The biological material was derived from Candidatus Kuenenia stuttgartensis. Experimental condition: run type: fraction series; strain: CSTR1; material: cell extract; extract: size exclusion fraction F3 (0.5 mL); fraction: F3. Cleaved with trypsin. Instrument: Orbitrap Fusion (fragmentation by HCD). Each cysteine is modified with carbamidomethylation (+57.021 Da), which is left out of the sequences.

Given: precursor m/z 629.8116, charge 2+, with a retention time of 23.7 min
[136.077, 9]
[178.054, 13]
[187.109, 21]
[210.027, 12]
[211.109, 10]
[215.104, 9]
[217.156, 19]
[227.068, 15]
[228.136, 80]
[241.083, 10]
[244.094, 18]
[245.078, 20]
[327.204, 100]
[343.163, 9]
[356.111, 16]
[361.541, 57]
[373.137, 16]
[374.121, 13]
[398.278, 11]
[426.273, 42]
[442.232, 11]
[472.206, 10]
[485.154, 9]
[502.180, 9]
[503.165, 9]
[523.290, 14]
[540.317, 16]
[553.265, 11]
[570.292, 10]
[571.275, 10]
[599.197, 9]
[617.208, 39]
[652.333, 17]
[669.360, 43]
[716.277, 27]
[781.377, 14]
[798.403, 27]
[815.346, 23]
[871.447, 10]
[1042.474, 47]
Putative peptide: VQVVNEEEDVV (near certain)
PTMs: none
Elemental formula: C53H87N13O22
Calculated mass: 1257.6089 Da
Precursor mass error: -0.2 ppm
Intensity explained: 74%
Backbone bonds with an ion: 7 of 10
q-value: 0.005
Protein: Large ribosomal subunit protein bL9 (RplI, Q1Q7I4)
Residues: 142-152
Measured neutral mass: 1257.609 Da
Order not fixed by the main ion series: V1-Q2, E8-D9
Fragment ions:
187.109  int DV-CO
211.109  b2-NH3
215.104  int DV
217.156  y2
227.068  int ED-H2O
228.136  b2
244.094  int NE
245.078  int ED
327.204  b3
343.163  int VNE
356.111  int EED-H2O
373.137  int NEE
374.121  int EED
398.278  a4
426.273  b4
442.232  int VVNE
472.206  int VNEE
502.180  int NEEE
503.165  int EEED
523.290  b5-NH3
540.317  b5
652.333  b6-NH3
669.360  b6
781.377  b7-NH3
798.403  b7
815.346  y7-H2O
1042.474  b9